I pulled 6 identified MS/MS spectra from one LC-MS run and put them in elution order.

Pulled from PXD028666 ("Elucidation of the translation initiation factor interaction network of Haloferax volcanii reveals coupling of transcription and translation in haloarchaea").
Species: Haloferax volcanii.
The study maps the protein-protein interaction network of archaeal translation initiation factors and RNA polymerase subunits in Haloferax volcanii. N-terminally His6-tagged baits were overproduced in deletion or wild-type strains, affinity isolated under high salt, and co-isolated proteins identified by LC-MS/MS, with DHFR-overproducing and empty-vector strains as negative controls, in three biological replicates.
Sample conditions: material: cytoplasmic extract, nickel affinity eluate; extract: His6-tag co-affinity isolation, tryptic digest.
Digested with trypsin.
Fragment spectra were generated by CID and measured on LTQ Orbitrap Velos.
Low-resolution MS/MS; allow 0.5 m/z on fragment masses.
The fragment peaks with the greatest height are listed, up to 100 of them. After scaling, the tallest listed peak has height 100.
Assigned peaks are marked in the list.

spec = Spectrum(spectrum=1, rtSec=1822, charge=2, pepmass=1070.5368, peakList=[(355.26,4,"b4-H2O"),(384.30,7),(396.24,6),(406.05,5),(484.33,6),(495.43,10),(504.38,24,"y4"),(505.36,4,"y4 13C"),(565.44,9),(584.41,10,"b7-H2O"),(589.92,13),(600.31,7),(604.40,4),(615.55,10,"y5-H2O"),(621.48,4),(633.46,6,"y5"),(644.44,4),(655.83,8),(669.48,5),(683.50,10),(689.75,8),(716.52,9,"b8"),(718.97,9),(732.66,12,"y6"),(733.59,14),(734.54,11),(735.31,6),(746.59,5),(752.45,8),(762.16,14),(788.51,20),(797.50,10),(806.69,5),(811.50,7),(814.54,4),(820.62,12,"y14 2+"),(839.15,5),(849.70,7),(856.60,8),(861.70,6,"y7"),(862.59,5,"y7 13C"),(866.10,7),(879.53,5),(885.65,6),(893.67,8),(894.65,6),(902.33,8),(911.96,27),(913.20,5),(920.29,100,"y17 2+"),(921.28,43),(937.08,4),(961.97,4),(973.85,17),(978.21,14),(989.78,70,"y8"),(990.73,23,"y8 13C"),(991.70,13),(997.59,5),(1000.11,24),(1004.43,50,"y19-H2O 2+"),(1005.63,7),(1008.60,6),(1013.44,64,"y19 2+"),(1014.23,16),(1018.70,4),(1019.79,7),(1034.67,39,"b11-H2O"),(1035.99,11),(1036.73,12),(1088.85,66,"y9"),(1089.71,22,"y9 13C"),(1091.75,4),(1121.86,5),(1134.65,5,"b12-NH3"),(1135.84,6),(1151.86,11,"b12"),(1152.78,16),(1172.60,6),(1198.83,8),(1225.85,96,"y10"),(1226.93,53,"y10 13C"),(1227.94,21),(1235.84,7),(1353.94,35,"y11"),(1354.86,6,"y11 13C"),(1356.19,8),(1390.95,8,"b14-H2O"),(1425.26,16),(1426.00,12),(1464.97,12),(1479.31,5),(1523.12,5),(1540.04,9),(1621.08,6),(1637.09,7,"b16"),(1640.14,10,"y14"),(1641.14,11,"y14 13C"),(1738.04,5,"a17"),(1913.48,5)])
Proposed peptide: DADAGATNAKHVKEVEEVTR
Confidence: high, 99%
Could also be: nothing close
Explained intensity: 55%; Protein match: Arginase (rocF, A0A558GEV3); Protein positions: 60-79; Species: Haloferax volcanii; Measured neutral mass: 2139.059 Da

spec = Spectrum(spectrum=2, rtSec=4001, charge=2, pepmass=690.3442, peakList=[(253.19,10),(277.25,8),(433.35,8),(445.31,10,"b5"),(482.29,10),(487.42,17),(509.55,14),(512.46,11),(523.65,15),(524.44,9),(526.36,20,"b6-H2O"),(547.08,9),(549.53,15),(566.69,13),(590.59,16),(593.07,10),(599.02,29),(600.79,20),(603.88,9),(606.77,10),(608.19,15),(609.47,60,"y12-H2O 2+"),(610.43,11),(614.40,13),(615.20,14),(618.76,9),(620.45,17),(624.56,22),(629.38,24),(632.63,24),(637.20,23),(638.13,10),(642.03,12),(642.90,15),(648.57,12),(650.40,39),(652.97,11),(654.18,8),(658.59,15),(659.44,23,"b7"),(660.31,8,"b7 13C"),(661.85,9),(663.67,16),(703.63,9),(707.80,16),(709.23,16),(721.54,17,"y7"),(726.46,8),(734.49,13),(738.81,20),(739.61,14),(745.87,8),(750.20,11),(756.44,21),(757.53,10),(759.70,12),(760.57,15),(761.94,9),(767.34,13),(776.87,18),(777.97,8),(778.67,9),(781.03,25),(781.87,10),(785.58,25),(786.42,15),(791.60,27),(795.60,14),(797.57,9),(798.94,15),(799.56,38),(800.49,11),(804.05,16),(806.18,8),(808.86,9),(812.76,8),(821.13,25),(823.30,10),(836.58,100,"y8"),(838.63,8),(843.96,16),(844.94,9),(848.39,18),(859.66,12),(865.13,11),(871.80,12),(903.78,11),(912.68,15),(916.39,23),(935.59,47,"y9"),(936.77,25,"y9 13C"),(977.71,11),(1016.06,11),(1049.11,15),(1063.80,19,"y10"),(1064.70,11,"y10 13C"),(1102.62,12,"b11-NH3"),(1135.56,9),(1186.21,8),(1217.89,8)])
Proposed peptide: GSTAQVDFELAGGK
Confidence: high, 99%
Could also be: nothing close
Explained intensity: 22%; Measured neutral mass: 1378.674 Da

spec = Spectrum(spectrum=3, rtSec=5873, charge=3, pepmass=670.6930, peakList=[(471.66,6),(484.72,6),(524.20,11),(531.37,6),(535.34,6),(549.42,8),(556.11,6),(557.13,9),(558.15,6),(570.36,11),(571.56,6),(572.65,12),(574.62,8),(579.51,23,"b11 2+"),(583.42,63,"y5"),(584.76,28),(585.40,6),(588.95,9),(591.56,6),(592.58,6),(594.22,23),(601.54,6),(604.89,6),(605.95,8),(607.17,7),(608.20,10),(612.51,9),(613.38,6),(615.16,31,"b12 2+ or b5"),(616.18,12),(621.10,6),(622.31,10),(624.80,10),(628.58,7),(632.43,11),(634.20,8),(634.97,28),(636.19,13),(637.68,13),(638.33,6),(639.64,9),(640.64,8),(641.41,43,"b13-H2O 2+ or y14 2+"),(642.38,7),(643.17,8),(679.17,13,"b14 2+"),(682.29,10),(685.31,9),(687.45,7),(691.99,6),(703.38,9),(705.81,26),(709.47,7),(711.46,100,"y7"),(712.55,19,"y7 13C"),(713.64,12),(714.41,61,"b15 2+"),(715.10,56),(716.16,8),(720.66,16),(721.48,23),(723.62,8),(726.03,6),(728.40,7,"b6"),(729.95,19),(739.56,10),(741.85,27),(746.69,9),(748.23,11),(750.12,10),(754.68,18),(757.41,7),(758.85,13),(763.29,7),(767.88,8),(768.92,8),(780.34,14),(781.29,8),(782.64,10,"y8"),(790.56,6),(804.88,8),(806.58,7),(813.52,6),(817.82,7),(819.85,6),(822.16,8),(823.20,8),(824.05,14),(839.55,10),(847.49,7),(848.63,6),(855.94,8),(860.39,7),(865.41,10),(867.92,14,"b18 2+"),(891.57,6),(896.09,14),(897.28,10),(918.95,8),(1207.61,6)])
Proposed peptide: DRETILSEAAAAAGAPPLTR
Confidence: high, 99%
Could also be: nothing close
Explained intensity: 29%; Measured neutral mass: 2009.057 Da

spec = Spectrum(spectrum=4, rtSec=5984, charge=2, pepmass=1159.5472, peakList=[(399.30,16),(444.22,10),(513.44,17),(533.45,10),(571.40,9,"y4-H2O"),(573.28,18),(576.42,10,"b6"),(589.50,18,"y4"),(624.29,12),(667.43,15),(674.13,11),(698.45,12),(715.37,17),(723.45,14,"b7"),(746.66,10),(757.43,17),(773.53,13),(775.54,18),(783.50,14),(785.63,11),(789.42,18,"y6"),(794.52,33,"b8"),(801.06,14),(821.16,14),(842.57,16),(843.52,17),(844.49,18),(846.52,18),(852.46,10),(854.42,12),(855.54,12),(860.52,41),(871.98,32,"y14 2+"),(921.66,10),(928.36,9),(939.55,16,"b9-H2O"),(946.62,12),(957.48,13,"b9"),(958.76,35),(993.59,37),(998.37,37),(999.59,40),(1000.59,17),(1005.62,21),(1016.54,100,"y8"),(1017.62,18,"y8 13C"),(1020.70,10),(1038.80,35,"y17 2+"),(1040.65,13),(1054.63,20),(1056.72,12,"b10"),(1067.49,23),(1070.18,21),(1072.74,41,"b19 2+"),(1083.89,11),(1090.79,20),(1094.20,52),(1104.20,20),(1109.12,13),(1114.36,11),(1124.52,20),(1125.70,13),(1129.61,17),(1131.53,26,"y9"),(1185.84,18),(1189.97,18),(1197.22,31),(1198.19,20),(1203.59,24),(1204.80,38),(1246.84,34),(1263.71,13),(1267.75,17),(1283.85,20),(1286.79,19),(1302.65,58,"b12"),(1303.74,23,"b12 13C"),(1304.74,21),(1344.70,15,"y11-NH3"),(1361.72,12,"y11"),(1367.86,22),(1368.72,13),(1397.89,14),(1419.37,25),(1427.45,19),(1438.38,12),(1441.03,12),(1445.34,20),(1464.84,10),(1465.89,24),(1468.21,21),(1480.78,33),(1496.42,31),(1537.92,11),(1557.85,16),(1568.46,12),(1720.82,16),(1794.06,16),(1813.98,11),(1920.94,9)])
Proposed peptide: GKGGFEFAYVMDNLAEERER
Confidence: high, 99%
Could also be: nothing close
Explained intensity: 25%; Measured neutral mass: 2317.080 Da

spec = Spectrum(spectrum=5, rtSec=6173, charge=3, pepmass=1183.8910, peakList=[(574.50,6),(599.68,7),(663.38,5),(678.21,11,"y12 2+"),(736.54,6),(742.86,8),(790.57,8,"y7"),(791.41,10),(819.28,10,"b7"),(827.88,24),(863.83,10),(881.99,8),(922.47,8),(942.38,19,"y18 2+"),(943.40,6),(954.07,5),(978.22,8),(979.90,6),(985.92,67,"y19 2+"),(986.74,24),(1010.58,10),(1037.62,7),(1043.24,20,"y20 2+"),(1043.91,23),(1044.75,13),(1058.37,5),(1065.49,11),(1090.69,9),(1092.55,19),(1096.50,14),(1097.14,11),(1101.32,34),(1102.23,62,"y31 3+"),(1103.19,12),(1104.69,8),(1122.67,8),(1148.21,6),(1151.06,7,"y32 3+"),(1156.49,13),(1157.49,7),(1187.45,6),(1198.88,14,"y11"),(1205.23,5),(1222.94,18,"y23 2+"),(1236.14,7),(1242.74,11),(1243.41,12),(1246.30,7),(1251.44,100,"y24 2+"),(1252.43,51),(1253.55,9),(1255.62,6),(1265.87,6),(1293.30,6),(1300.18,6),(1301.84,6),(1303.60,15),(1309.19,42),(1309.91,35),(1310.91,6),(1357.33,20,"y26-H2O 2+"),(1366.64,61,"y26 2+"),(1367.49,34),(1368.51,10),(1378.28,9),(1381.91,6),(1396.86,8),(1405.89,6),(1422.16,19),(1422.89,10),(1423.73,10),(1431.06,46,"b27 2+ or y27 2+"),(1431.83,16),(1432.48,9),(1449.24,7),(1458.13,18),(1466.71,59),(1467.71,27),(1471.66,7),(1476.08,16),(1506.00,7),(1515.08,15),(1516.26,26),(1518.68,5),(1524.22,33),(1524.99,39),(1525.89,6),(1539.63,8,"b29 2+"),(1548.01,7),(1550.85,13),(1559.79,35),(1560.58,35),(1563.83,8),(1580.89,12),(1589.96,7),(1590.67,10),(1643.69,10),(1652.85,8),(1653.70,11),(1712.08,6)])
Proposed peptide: VFWADAEDDGDEDDSSAAGIERPLVVTESVARK
Confidence: fairly high, 90%
Could also be: nothing close
Explained intensity: 29%; Protein match: ATP-binding protein (JK351_12610, A0A8T5CEP5); Protein positions: 36-68; Species: Haloferax volcanii; Measured neutral mass: 3548.651 Da

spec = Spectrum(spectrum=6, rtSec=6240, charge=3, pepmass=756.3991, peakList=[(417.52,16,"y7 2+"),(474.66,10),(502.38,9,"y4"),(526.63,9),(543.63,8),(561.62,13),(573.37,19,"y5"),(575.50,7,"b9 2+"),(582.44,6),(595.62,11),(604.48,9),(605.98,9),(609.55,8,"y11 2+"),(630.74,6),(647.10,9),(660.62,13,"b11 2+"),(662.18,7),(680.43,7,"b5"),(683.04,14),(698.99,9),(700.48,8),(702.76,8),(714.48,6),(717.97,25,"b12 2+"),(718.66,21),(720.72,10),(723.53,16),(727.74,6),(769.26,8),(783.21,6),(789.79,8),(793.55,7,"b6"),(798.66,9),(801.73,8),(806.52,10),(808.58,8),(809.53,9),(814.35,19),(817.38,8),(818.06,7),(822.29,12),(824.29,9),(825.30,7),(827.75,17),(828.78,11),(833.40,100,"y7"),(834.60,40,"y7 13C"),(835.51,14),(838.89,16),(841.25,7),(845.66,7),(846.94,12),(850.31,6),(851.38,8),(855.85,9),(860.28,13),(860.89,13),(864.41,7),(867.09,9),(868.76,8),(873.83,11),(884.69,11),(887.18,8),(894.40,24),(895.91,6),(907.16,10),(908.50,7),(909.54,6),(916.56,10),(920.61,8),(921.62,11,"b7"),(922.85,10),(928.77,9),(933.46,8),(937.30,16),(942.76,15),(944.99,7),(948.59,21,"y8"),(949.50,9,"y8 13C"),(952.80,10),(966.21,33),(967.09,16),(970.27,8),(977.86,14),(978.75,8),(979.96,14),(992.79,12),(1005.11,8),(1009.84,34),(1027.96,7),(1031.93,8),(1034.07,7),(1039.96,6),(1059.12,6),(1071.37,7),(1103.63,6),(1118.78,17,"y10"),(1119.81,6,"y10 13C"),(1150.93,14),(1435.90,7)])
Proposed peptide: LYKQFLQEVGLDPYAVNNR
Confidence: high, 99%
Could also be: nothing close
Explained intensity: 27%; Protein match: RNB domain-containing ribonuclease (FQA18_14845, A0A558G808); Protein positions: 400-418; Species: Haloferax volcanii; Measured neutral mass: 2266.175 Da